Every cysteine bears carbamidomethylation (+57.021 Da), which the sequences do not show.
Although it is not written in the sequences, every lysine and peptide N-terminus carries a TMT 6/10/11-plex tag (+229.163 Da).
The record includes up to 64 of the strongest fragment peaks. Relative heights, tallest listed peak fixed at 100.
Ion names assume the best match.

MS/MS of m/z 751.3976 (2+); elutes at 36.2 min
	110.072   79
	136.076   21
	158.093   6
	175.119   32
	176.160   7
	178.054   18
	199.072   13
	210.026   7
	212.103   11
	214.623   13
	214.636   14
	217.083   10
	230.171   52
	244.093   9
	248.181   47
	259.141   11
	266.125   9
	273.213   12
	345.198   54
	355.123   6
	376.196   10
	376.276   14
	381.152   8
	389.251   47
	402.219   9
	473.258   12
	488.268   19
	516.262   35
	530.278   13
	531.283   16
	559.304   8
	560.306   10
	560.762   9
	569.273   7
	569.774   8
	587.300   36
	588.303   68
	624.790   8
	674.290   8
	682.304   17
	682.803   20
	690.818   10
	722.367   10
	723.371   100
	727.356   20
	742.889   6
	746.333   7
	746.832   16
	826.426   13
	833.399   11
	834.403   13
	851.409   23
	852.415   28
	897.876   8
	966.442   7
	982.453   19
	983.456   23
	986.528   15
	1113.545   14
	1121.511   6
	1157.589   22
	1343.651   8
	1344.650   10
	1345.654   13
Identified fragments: 175.12 = y1+ +R | 389.25 = y3+ +IT | 986.53 = y9+ | 1157.59 = y11+ +GN | 345.20 = b1+ +D | 402.22 = b2+ +G | 516.26 = b3+ +N | 727.36 = b5+ +PN | 826.43 = b6+ +V | 1113.55 = b9+ +TAD | 158.09 = y1-NH3+ | 259.14 = y2-NH3+ | 488.27 = a3+ | 230.17 = tag ion
Top hit: DGNPNVTADITR
P(correct): 0.99
PTMs: only the fixed ones
Formula: C59[13C]4H105N18[15N]O23
Precursor error: +4.7 ppm
Matched intensity: 29%
Measured neutral mass: 1500.781 Da
Order not shown by the fragments: P4-N5, T7-D9, I10-T11

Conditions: Proteolysis was carried out with trypsin.